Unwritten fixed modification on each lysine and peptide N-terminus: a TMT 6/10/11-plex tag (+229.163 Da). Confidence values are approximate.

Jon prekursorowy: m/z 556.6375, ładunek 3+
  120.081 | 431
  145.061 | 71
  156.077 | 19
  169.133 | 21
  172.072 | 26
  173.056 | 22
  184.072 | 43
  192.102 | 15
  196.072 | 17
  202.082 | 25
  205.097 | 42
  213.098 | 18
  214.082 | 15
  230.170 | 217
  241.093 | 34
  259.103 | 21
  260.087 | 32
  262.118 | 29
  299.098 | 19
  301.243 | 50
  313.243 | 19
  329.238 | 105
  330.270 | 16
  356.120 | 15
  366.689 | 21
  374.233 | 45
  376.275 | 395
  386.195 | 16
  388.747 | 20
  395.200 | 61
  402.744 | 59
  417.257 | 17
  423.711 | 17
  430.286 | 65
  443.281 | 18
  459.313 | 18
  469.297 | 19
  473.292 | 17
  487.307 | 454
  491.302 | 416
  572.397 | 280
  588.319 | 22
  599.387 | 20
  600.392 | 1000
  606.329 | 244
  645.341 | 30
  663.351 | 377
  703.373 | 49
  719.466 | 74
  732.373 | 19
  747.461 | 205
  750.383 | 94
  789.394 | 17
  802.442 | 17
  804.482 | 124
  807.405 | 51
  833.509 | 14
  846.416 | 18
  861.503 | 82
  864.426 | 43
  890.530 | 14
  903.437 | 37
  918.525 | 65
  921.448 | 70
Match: VTGLFGGGSGDDK
Match confidence: 99%
Monoisotopic mass: 1666.8932 Da; Explained intensity: 92%; Bond coverage: 12 of 12; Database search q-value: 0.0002; Species: Drosophila melanogaster
Peak labels:
  120.081 Imm-F
  145.061 internal GS
  172.072 internal GGG
  173.056 internal GD
  184.072 internal GGS-H2O
  202.082 internal GGS
  205.097 internal FG
  230.170 cleaved tag
  259.103 internal GGGS
  260.087 internal SGD
  262.118 internal FGG
  301.243 a1
  329.238 b1
  366.689 y5-H2O^2+
  376.275 y1
  395.200 y6-H2O^2+
  423.711 y7-H2O^2+
  430.286 b2
  459.313 a3
  469.297 b3-H2O
  473.292 y2-H2O
  487.307 b3
  491.302 y2
  572.397 a4
  588.319 y3-H2O
  600.392 b4
  606.329 y3
  645.341 y4-H2O
  663.351 y4
  719.466 a5
  732.373 y5-H2O
  747.461 b5
  750.383 y5
  789.394 y6-H2O
  804.482 b6
  807.405 y6
  833.509 a7
  846.416 y7-H2O
  861.503 b7
  864.426 y7
  890.530 a8
  903.437 y8-H2O
  918.525 b8
  921.448 y8

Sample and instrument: Organism of origin: Drosophila melanogaster. Sample details: run type: fraction series; strain: w1118; material: thorax (skeletal muscle), male; mixed conditions: age 1 week and 8 weeks; fraction: 2. Protease for the digest: trypsin. Tandem mass spectra were obtained on Orbitrap Fusion by means of HCD fragmentation.